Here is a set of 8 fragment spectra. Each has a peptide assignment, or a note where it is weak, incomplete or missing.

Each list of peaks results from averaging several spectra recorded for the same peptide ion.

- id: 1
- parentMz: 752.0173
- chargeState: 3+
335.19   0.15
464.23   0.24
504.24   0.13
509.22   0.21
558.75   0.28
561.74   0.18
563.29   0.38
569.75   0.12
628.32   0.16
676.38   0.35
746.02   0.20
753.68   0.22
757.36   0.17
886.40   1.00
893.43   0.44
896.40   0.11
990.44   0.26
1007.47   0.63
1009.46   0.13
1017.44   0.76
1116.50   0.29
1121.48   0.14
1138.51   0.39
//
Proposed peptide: VHFMLEEMVMNGC[Carbamidomethyl]IVETSK
Confidence in the match: 99%
Explained peaks: {"b7": 886.40, "b8": 1017.44, "y9": 1007.47, "y8": 893.43, "y10": 1138.51, "y5": 563.29, "y6": 676.38, "b9": 1116.50, "b9(2+)": 558.75, "y9-NH3": 990.44, "y4": 464.23, "b8(2+)": 509.22, "b6": 757.36, "b5": 628.32, "y3": 335.19, "y10-NH3": 1121.48, "y9(2+)": 504.24, "y10(2+)": 569.75}

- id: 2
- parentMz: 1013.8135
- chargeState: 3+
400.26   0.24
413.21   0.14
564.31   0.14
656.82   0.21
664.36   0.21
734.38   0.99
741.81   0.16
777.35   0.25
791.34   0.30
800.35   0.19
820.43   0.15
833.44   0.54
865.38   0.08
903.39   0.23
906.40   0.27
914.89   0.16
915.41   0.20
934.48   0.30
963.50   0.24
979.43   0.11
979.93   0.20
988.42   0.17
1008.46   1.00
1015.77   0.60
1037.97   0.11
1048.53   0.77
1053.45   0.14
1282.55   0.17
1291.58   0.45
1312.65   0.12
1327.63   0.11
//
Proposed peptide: VMDLMLQEGHDPDVFTYNTVINC[Carbamidomethyl]LSK
Confidence in the match: 60%
Explained peaks: {"y6": 734.38, "y9": 1048.53, "y7": 833.44, "y8": 934.48, "b16-NH3(2+)": 906.40, "y11(2+)": 656.82, "b16(2+) isotope": 915.41, "y22-NH3(2+)": 1282.55, "b16(2+)": 914.89, "b18(2+)": 1053.45, "y11": 1312.65}

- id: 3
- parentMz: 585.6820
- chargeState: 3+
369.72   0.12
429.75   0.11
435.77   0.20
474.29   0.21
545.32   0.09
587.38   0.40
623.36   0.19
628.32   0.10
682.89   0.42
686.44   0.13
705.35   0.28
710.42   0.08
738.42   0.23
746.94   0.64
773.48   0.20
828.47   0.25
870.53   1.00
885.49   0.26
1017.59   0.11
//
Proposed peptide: VYKPLHFPSVLVLSR
Confidence in the match: 99%
Explained peaks: {"y8": 870.53, "y13(2+)": 746.94, "y12(2+)": 682.89, "y5": 587.38, "b7": 885.49, "y14(2+)": 828.47, "b6": 738.42, "y4": 474.29, "y8(2+)": 435.77, "y7": 773.48, "y6": 686.44, "b6(2+)": 369.72, "y9": 1017.59, "a6": 710.42}

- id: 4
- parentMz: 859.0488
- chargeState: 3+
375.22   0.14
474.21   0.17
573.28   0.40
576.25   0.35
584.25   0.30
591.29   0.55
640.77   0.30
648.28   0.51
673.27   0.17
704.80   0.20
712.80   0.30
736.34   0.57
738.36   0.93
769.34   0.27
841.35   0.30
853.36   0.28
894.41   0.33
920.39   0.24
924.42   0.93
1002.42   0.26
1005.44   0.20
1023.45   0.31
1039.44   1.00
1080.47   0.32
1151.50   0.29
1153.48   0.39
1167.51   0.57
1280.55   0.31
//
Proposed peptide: VAVSSEYGTEGAEQQDGEFSEDLK
Confidence in the match: 99%
Explained peaks: {"y9": 1039.44, "y8": 924.42, "y6": 738.36, "b7": 736.34, "y10": 1167.51, "y5": 591.29, "y11(2+)": 648.28, "b6": 573.28, "y21(2+)": 1153.48, "b9": 894.41, "b11": 1080.47, "b13": 1280.55, "b10": 1023.45, "y10(2+)": 584.25, "y15(2+)": 841.35, "y12(2+)": 712.80, "b12": 1151.50, "prec-NH3(3+)": 853.36, "y17(2+)": 920.39, "b10-H2O": 1005.44, "y3": 375.22}

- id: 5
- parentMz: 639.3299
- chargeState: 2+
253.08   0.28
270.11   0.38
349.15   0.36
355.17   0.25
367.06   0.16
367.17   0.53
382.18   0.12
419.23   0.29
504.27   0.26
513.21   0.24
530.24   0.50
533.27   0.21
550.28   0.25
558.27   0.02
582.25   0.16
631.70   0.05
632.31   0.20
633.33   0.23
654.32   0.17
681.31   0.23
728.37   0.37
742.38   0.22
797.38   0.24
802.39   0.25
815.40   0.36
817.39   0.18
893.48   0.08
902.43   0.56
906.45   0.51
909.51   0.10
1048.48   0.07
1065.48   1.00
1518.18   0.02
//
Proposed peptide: VLYSSVVYPHN
Confidence in the match: 99%
Explained peaks: {"y9": 1065.48, "y8": 902.43, "y3": 367.17, "y4": 530.24, "y2": 270.11, "y6": 728.37, "y7": 815.40, "b5": 550.28, "y4-NH3": 513.21, "y7-H2O": 797.38, "b8-H2O": 893.48, "y9-NH3": 1048.48}

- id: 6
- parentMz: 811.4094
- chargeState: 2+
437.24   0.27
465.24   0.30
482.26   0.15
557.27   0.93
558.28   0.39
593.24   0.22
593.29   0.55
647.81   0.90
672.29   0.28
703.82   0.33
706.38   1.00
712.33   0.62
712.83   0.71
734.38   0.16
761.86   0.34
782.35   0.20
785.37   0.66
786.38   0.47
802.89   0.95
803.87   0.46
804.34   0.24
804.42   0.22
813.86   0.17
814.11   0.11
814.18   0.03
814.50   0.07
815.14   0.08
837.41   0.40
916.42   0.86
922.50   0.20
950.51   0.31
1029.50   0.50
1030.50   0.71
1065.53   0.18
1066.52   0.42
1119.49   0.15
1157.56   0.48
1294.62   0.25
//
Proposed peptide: VVEHQIMLDHSTGR
Confidence in the match: 99%
Explained peaks: {"b6": 706.38, "prec-NH3(2+)": 802.89, "y5": 557.27, "y11(2+)": 647.81, "y8": 916.42, "y12(2+) isotope": 712.83, "y7": 785.37, "y12(2+)": 712.33, "b5": 593.29, "y9": 1029.50, "y10": 1157.56, "y7 isotope": 786.38, "b7": 837.41, "y5 isotope": 558.28, "y13(2+)": 761.86, "y12-NH3(2+)": 703.82, "b8": 950.51, "b4": 465.24, "y6": 672.29, "a4": 437.24, "y11": 1294.62, "a8": 922.50, "b9": 1065.53}

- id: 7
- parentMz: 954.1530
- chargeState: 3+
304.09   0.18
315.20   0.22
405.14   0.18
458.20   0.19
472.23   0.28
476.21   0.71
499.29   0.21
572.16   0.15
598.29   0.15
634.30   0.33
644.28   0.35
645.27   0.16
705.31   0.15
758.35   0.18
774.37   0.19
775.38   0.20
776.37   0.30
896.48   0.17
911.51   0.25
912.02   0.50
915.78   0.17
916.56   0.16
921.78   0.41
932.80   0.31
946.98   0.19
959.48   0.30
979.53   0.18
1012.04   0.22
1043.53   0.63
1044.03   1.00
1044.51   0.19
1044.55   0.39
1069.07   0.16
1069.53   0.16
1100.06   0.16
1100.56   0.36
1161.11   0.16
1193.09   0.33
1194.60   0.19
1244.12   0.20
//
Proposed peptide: VM[Oxidation]QTWLPASTALLEM[Oxidation]M[Oxidation]IFHLPSPAK
Confidence in the match: 90%
Explained peaks: {"y19(2+) isotope": 1044.03, "b4": 476.21, "y19(2+)": 1043.53, "y20(2+) isotope": 1100.56, "b5-H2O": 644.28, "y21(2+)": 1193.09, "prec-CH4SO(3+)": 932.80, "y17(2+)": 959.48, "y3": 315.20, "y5": 499.29, "b6": 775.38, "b4-H2O": 458.20, "b6-NH3": 758.35, "y8": 896.48, "b5-NH3": 645.27, "y20(2+)": 1100.06, "y21-CH4SO(2+)": 1161.11, "b5-CH4SO": 598.29}

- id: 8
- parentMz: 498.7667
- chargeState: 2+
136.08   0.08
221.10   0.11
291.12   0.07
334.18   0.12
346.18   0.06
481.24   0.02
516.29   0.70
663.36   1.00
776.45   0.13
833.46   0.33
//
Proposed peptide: YGIFGLGNR
Confidence in the match: 99%
Explained peaks: {"y6": 663.36, "y5": 516.29, "y8": 833.46, "y7": 776.45, "b3": 334.18, "b2": 221.10, "imm. Y": 136.08, "y3": 346.18, "b4": 481.24}

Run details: The sample was prepared from Zea mays. Spectra were acquired by CID fragmentation.